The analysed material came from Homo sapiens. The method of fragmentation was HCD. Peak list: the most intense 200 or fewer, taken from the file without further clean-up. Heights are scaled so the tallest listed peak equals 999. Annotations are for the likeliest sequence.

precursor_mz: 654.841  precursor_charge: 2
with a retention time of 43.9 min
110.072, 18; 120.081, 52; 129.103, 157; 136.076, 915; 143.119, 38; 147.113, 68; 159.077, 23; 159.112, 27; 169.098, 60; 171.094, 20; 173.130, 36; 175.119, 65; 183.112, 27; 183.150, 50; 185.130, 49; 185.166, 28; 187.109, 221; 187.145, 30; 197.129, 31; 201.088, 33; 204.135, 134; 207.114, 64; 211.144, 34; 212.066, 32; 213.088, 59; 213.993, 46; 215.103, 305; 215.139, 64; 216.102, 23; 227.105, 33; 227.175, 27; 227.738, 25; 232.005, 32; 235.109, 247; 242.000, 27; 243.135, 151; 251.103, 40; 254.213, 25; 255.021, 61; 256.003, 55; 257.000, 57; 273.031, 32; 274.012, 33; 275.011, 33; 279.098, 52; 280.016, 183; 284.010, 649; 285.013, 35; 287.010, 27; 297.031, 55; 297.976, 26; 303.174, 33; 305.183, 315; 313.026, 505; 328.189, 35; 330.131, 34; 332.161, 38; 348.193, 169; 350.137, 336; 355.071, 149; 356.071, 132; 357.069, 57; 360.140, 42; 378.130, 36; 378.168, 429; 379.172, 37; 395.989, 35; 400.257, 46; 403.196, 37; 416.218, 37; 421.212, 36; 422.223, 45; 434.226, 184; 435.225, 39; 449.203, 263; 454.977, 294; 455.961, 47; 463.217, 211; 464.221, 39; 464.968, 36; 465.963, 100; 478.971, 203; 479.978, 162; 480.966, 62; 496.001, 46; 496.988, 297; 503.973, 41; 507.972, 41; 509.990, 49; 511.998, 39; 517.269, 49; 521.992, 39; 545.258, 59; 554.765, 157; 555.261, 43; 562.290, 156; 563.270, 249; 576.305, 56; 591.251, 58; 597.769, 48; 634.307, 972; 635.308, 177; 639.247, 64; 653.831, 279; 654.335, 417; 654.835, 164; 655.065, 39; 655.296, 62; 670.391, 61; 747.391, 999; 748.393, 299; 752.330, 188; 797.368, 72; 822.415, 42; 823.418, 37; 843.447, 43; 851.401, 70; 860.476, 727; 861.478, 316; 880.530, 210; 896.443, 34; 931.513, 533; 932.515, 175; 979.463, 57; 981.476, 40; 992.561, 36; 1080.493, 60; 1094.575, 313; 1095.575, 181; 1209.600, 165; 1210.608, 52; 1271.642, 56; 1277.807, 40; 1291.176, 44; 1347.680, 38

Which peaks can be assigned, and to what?
y7 747.391; y6 634.307; immonium Y 136.076; y8 860.476; y9 931.513; b3 378.168; internal DYA 350.137; y8 iso1 861.478; y3 305.183; y10 1094.575; b2 215.103; y7 iso1 748.393; b4 449.203; y5 563.270; internal YA 235.109; a2 187.109; internal DYAL 463.217; y4 434.226; y10 iso1 1095.575; y6 iso1 635.308; y9 iso1 932.515; internal YAL 348.193; y11 1209.600; parent++ 654.835; y1-H2O 129.103; b5 562.290; y2 204.135; y1 147.113; internal YA-CO 207.114; y5-H2O 545.258; internal DY 279.098; y11 iso1 1210.608; internal AL 185.130; y8-NH3 843.447; internal EET 360.140; internal DY-CO 251.103; internal DYAL iso1 464.221; y4 iso1 435.225; b3 iso1 379.172; y4-H2O 416.218; a4 421.212; internal AEE 330.131; internal AE 201.088; internal LI 227.175; internal TG 159.077

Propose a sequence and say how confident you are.
VDYALIAEETGK (prob. 99%)

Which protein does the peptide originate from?
Acyl-CoA dehydrogenase family member 11 (ACAD11, Q709F0), residues 447 to 458.

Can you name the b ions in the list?
b2, b3, b4 and b5.